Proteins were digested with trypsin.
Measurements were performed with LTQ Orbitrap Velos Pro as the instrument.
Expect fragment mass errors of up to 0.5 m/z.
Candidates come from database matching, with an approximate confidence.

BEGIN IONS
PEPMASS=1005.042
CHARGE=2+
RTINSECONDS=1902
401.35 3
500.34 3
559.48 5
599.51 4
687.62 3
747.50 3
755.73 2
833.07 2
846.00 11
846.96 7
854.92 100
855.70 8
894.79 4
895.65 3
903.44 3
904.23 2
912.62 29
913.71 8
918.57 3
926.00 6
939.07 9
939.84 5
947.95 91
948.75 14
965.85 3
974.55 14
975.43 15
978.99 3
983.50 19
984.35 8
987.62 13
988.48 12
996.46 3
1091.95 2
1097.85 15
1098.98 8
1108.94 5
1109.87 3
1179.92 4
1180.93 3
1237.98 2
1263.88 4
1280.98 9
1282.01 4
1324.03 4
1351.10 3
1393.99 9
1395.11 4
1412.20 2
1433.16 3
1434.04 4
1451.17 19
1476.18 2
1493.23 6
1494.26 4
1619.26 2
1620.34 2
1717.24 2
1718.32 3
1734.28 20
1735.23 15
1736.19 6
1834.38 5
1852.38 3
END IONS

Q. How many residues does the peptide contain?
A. Number of residues: 19.

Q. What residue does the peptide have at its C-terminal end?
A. R, that is, arginine.

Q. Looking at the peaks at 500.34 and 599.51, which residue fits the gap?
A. Observed difference: 99.17. Matching residue: valine (V). Residue mass: 99.07.

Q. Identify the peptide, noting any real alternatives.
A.
- DADVVVITAGRPQKPGETR - 99%

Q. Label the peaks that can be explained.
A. 401.35 is b4, 500.34 is b5, 559.48 is y5, 599.51 is b6, 687.62 is y6, 755.73 is y14++, 854.92 is y16++, 894.79 is y8-H2O, 912.62 is y8, 947.95 is y18++, 996.46 is p-H2O++, 1097.85 is b11, 1098.98 is b11 iso1, 1108.94 is y10-NH3, 1109.87 is y10-NH3 iso1, 1179.92 is y11-NH3, 1180.93 is y11-NH3 iso1, 1280.98 is y12-NH3, 1282.01 is y12-NH3 iso1, 1393.99 is y13-NH3, 1395.11 is y13-NH3 iso1, 1433.16 is b14-H2O, 1434.04 is b14-NH3, 1451.17 is b14, 1717.24 is b17-NH3, 1718.32 is b17-NH3 iso1, 1734.28 is b17, 1735.23 is b17 iso1

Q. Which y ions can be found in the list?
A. y5, y6, y8, y14, y16 and y18.

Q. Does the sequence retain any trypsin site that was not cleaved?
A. None were missed.

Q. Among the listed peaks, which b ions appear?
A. b4, b5, b6, b11, b14 and b17.

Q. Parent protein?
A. L-lactate dehydrogenase (ldh, P62054, Mycoplasma mycoides), residues 74 to 92.